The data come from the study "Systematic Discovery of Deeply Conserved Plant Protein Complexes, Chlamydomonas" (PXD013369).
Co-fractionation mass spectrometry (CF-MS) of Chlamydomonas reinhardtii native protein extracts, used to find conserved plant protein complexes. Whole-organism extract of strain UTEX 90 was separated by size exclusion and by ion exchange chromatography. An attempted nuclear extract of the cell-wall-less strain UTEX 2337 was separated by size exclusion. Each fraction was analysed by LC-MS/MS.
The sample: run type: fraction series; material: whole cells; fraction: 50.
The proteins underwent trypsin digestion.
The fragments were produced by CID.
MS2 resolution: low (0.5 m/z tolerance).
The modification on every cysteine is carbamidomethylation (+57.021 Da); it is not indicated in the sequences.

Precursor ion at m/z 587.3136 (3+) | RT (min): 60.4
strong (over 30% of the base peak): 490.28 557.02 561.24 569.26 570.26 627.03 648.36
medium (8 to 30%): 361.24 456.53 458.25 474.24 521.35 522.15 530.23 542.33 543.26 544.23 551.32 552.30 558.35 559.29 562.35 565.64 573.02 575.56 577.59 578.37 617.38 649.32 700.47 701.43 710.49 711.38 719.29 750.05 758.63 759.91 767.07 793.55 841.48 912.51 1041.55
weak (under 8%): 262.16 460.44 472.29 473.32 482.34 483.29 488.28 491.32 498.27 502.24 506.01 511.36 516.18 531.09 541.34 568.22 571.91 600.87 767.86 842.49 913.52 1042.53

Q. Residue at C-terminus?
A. Arginine [R].

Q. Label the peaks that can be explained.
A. y2 at 262.16, y3 at 361.24, y4 at 490.28, y5 at 561.24, y6 at 648.36, y7 at 719.29, y9++ at 460.44, b6 at 710.49, b7 at 841.48, b8 at 912.51, b9 at 1041.55, b9++ at 521.35, b10++ at 557.02, b13++ at 700.47, b14++ at 750.05, b15++ at 793.55, y4-H2O at 472.29, y5-H2O at 543.26, b12-H2O++ at 627.03, y4 M+1 at 491.32, y5 M+1 at 562.35, y6 M+1 at 649.32, b6 M+1 at 711.38, b7 M+1 at 842.49, b8 M+1 at 913.52, b9 M+1 at 1042.53

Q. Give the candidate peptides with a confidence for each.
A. LLIEQLMAEASAEVSR
Confidence: 99%
Competing matches: n/a